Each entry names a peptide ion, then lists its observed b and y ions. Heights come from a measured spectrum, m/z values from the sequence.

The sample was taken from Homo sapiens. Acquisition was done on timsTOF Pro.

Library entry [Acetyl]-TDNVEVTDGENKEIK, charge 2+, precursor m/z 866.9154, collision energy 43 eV
260.197   100 (y2)
373.135   49 (b3)
472.204   60 (b4)
601.246   87 (b5)
631.377   55 (y5)
760.420   70 (y6)
801.362   9 (b7)
1102.453   9 (b10)
1132.584   39 (y10)
1261.627   68 (y11)
1473.634   11 (b13)
1586.718   56 (b14)

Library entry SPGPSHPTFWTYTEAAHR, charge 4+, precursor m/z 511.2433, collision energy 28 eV
312.178   40 (y2)
342.675   81 (y6^2+)
383.215   31 (y3)
426.198   29 (b5)
454.252   64 (y4)
563.257   33 (b6)
583.295   79 (y5)
598.280   31 (b11^2+)
684.342   100 (y6)
847.406   31 (y7)
908.426   17 (b9)
948.453   25 (y8)
1134.533   12 (y9)

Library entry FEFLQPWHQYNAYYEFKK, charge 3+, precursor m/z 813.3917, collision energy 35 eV
276.163   62 (y4^2+)
277.118   72 (b2)
424.187   74 (b3)
537.271   28 (b4)
551.319   27 (y4)
613.298   42 (y9^2+)
838.896   100 (y12^2+)
887.423   91 (y13^2+)
948.461   70 (b7)
1081.528   80 (y16^2+)
1146.531   53 (b17^2+)
1225.589   31 (y9)

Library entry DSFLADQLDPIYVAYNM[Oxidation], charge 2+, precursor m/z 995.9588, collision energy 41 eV
280.096   76 (y2)
350.135   53 (b3)
443.159   92 (y3)
463.219   59 (b4)
514.197   79 (y4)
534.256   68 (b5)
613.265   60 (y5)
649.283   26 (b6)
776.328   26 (y6)
777.341   69 (b7)
890.425   61 (b8)
986.465   100 (y8)
1005.452   73 (b9)
1101.492   14 (y9)
1214.576   24 (y10)

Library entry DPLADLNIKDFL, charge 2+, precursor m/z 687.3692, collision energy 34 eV
213.087   43 (b2)
279.170   61 (y2)
326.171   100 (b3)
394.197   20 (y3)
397.208   34 (b4)
512.235   8 (b5)
522.292   37 (y4)
635.376   26 (y5)
739.362   25 (b7)
749.419   27 (y6)
852.446   29 (b8)
862.503   38 (y7)
977.530   16 (y8)
1048.567   33 (y9)
1095.568   19 (b10)
1161.651   18 (y10)

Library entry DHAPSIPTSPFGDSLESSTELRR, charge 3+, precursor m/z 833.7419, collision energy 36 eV
253.093   55 (b2)
324.130   55 (b3)
421.183   36 (b4)
508.215   22 (b5)
589.312   39 (y10^2+)
604.291   9 (b12^2+)
621.299   56 (b6)
675.336   45 (y12^2+)
797.397   71 (y14^2+)
819.400   22 (b8)
906.432   44 (b9)
939.963   25 (y17^2+)
1040.021   31 (y19^2+)
1088.548   100 (y20^2+)
1090.585   10 (y9)
1124.066   32 (y21^2+)
1177.617   37 (y10)
1207.574   38 (b12)

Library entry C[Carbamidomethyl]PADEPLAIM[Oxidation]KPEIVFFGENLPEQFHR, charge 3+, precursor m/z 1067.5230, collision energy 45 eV
258.091   63 (b2)
312.178   27 (y2)
329.128   51 (b3)
444.155   56 (b4)
573.197   86 (b5)
585.289   28 (y9^2+)
587.305   12 (y4)
783.334   48 (b7)
813.400   74 (y6)
854.371   37 (b8)
926.484   44 (y7)
967.455   11 (b9)
987.989   88 (b17^2+)
1016.500   55 (b18^2+)
1040.527   42 (y8)
1114.491   100 (b10)
1117.557   28 (y18^2+)
1174.099   58 (y19^2+)
1194.584   73 (b21^2+)
1226.591   10 (y10)
1307.632   26 (b23^2+)
1314.686   36 (y22^2+)

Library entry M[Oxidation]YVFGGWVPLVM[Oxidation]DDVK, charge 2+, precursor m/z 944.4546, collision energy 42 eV
246.181   9 (y2)
311.106   32 (b2)
361.208   3 (y3)
410.174   100 (b3)
476.235   13 (y4)
557.243   21 (b4)
614.264   17 (b5)
623.271   20 (y5)
671.286   14 (b6)
722.339   9 (y6)
835.423   7 (y7)
857.365   25 (b7)
932.476   63 (y8)
956.433   22 (b8)
1031.544   33 (y9)
1053.486   3 (b9)
1166.570   1 (b10)
1217.623   11 (y10)
1265.639   3 (b11)
1274.645   11 (y11)
1331.666   16 (y12)
1478.735   7 (y13)
1577.803   3 (y14)

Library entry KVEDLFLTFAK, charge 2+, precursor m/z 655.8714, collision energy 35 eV
218.150   83 (y2)
228.171   48 (b2)
357.213   18 (b3)
365.218   81 (y3)
466.266   100 (y4)
472.240   52 (b4)
579.350   65 (y5)
585.324   53 (b5)
726.419   82 (y6)
732.393   95 (b6)
839.503   74 (y7)
845.477   28 (b7)
946.524   50 (b8)
954.529   16 (y8)
1083.572   53 (y9)
1093.593   43 (b9)
1164.630   26 (b10)
1182.641   45 (y10)

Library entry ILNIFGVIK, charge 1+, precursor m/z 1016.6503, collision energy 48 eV
341.218   12 (b3)
359.265   65 (y3)
416.287   64 (y4)
454.302   100 (b4)
563.355   27 (y5)
601.371   63 (b5)
658.392   12 (b6)
676.439   23 (y6)
757.461   44 (b7)
870.545   69 (b8)

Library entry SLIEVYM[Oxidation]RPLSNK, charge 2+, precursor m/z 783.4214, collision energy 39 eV
201.123   67 (b2)
261.156   55 (y2)
314.207   92 (b3)
348.188   49 (y3)
443.250   44 (b4)
461.272   26 (y4)
542.318   46 (b5)
558.325   31 (y5)
705.382   14 (b6)
714.426   100 (y6)
861.461   22 (y7)
1008.518   51 (b8)
1024.524   23 (y8)
1123.593   14 (y9)
1252.635   18 (y10)
1305.687   21 (b11)
1365.719   18 (y11)